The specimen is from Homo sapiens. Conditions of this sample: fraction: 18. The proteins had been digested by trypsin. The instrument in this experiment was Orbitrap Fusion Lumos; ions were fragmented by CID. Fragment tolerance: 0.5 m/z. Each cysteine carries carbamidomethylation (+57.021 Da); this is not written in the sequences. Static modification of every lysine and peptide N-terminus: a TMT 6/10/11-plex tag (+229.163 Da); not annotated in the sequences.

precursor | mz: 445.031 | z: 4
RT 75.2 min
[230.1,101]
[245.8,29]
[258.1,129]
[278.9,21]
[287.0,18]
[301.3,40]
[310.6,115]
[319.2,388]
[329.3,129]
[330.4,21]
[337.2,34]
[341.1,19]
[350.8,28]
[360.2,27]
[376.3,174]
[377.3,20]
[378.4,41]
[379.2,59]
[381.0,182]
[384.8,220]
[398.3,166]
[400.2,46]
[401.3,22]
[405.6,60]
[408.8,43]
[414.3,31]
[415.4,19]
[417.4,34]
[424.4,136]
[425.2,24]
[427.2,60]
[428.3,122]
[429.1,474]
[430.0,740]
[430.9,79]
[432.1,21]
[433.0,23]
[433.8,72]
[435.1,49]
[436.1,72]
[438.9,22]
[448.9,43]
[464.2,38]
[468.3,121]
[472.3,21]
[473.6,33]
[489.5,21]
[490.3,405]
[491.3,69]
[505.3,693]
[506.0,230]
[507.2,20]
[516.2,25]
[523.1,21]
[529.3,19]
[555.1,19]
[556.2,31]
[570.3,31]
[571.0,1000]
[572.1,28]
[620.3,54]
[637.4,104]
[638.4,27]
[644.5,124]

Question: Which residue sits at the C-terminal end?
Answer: That is lysine (K).

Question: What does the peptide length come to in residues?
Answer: Peptide length = 9 residues.

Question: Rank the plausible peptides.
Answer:
* IKPVLMM[Oxidation]NK (98%)

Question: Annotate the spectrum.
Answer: 571.0 = b6^2+, 505.3 = b5^2+, 490.3 = y2, 319.2 = y3^2+, 384.8 = y4^2+, 376.3 = y1, 644.5 = b7^2+, 637.4 = y3, 491.3 = y2 iso1, 638.4 = y3 iso1, 377.3 = y1 iso1